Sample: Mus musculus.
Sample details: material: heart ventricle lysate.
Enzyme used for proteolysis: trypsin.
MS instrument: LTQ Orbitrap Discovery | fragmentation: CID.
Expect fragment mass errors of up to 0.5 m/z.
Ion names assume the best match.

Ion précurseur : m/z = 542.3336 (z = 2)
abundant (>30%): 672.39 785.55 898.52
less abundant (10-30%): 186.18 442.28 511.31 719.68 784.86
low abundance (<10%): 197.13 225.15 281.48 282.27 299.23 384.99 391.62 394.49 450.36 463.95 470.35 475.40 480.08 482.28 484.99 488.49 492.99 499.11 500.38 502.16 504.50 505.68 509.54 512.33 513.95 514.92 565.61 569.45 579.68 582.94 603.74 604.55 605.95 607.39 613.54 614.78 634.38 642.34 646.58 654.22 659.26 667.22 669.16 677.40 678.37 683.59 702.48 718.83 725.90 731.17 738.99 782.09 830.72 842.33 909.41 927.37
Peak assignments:
m/z 785.55: y7
m/z 898.52: y8
m/z 672.39: y6
m/z 442.28: y4
m/z 642.34: b5
m/z 909.41: b8
m/z 299.23: b2
Suggested sequence: K[+57.0215]IIETPGIR
ID confidence: possible, 50%
Lower-ranked matches: [+57.0215]-KIIETPGIR (possible, 40%)
The peaks do not settle the modification site.
From protein: Leucine-rich PPR motif-containing protein, mitochondrial (Lrpprc, Q6PB66)
Position in protein: 908-916